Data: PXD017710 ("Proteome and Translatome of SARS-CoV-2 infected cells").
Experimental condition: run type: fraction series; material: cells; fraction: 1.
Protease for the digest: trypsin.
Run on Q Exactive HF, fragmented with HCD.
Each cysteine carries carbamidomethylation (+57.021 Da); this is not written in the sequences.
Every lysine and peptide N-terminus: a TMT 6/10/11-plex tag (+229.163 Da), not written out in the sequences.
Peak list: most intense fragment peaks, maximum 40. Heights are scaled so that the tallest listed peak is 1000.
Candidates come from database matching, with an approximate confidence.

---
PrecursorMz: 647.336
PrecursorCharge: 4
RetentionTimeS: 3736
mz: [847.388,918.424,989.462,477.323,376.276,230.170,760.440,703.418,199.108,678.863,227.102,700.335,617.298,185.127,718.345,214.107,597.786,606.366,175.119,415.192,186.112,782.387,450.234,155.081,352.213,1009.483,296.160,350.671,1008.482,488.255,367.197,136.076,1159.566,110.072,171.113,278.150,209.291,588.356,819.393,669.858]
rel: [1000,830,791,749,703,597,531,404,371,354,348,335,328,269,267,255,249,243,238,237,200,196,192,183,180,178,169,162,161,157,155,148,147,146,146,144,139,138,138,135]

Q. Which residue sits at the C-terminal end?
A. K, that is, lysine.

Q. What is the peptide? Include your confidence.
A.
- EEETEAAIGAPPTATEGPETK	confident, 99%

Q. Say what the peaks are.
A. 155.08 (int. GP); 171.11 (int. IG); 185.13 (int. AI); 199.11 (int. PT); 227.10 (int. PE); 230.17 (cleaved tag); 278.15 (int. PPT-H2O); 296.16 (int. PPT); 352.21 (y4²⁺); 367.20 (int. APPT); 376.28 (y1); 477.32 (y2); 488.26 (b2); 588.36 (y3-H2O); 606.37 (y3); 617.30 (b3); 669.86 (y11-H2O²⁺); 678.86 (y11²⁺); 700.34 (b4-H2O); 703.42 (y4); 718.35 (b4); 760.44 (y5); 819.39 (a5); 847.39 (b5); 918.42 (b6); 989.46 (b7); 1159.57 (b9)

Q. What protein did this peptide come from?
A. Transcription intermediary factor 1-beta (TRIM28, Q13263), residues 555 to 575.